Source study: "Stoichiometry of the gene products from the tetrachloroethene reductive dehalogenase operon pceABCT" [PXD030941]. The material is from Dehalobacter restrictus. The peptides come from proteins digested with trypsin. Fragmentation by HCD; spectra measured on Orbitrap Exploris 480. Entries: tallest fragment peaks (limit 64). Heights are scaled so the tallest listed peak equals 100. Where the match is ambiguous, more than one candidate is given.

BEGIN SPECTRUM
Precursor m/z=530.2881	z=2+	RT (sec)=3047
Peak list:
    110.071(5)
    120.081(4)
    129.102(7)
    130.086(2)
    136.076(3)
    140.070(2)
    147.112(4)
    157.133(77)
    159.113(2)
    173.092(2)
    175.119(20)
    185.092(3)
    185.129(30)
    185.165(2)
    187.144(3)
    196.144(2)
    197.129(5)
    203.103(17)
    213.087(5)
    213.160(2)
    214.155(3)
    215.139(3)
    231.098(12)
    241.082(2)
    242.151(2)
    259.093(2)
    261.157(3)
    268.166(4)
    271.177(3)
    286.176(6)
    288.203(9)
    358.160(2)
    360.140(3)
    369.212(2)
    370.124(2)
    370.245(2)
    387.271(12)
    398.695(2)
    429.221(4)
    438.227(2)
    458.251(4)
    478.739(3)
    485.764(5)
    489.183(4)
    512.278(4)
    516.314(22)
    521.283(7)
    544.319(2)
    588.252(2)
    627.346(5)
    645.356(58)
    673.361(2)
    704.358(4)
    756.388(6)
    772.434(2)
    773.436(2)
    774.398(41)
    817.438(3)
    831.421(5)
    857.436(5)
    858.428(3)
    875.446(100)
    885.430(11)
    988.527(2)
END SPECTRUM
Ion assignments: 157.133: a2, 175.119: y1, 185.129: b2, 185.165: internal VL-CO, 187.144: internal LT-CO, 197.129: internal LT-H2O, 203.103: internal TE-CO, 213.087: internal TE-H2O, 213.160: internal VL, 215.139: internal LT, 231.098: internal TE, 241.082: internal EE-H2O, 259.093: internal EE, 268.166: b3-H2O, 271.177: y2-NH3, 286.176: b3, 288.203: y2, 358.160: internal EEV, 360.140: internal TEE, 370.245: y3-NH3, 387.271: y3, 429.221: y7-H2O 2+, 438.227: y7 2+, 485.764: y8-H2O 2+, 489.183: internal TEEE, 516.314: y4, 521.283: parent-H2O 2+, 627.346: y5-H2O, 645.356: y5, 756.388: y6-H2O, 774.398: y6, 857.436: y7-H2O, 858.428: y7-NH3, 875.446: y7, 988.527: y8
Match: ALTEEEVLR
Probability correct: 0.99
Molecular formula: C45H78N12O17
Precursor mass error: +0.8 ppm
Source protein: Tyrosine--tRNA ligase (tyrS, A0A857DPG7)
Position in protein: 108-116